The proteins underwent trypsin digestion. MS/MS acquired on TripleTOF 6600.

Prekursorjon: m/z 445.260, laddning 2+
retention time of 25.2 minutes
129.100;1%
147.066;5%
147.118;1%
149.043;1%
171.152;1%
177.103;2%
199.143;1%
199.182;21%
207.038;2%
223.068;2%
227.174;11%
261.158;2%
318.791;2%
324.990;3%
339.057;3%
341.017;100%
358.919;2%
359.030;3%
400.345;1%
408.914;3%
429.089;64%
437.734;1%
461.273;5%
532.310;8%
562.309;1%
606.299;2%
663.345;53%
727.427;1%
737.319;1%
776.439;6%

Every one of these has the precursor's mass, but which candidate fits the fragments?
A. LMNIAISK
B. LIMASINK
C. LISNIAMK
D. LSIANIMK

B, that is, LIMASINK.

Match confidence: firm, 99%
Peak assignments:
mz,ion
199.182,a2
227.174,b2
261.158,y2
461.273,y4
532.310,y5
663.345,y6
776.439,y7